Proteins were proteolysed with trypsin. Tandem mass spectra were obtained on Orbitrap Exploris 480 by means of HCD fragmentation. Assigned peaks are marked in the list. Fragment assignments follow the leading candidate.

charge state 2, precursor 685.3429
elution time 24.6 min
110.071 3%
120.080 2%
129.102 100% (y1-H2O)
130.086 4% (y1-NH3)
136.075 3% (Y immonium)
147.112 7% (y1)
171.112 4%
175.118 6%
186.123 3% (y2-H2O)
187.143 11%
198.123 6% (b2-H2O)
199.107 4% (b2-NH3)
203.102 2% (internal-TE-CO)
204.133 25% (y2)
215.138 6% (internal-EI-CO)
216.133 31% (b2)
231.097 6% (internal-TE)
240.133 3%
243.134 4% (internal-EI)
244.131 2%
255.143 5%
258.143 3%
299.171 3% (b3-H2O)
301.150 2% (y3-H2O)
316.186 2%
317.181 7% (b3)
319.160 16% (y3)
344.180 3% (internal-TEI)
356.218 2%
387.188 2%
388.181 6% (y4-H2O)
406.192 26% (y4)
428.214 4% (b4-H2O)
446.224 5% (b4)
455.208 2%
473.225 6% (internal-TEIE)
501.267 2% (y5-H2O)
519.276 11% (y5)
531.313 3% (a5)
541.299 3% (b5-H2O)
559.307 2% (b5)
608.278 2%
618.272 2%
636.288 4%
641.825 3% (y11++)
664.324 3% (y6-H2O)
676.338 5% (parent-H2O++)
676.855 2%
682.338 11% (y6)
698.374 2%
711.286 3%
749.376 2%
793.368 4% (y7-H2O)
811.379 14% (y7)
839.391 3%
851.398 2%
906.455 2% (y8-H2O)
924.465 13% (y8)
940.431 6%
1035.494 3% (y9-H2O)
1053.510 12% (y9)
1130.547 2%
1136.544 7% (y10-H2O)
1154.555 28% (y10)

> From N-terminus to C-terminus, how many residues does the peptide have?
Length: 12 residues.

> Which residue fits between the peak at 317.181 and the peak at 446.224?
The gap equals 129.043 and corresponds to glutamate (E), which has a residue mass of 129.043.

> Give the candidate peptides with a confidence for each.
SKTEIEYLSN[Deamidated]GK, almost certain, 99%

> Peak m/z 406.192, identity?
m/z 406.192 represents y4, namely the last 4 residues (SNGK), charge 1+.